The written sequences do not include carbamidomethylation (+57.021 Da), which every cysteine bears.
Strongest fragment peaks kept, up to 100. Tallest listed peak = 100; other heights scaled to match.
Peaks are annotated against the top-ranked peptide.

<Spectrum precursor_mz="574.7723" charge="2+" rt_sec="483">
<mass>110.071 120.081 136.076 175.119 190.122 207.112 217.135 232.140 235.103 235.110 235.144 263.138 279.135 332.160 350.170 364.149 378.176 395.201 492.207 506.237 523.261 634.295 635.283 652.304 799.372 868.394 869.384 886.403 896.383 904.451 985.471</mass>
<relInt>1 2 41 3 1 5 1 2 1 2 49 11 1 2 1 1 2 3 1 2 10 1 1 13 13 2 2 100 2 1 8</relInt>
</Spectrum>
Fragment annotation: {"y7": 886.403, "a2": 235.144, "immonium Y": 136.076, "y5": 652.304, "y6": 799.372, "b2": 263.138, "y4": 523.261, "y8": 985.471, "y3": 395.201, "y1": 175.119, "y7-NH3": 869.384, "immonium F": 120.081, "y2": 232.140, "b3-H2O": 332.160, "y7-H2O": 868.394, "y3-NH3": 378.176, "y4-NH3": 506.237, "int SFEQ": 492.207, "int SFE": 364.149, "b3": 350.170, "y5-H2O": 634.295, "y5-NH3": 635.283}
Suggested sequence: YVSFEQYGR (confidence 99%)
Mods: none | Elemental formula: C53H73N13O16 | Monoisotopic mass: 1147.5298 Da | Backbone bonds with an ion: 8 of 8 | Neutral mass: 1147.530 Da

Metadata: Digested with trypsin. MS instrument: Orbitrap Fusion Lumos.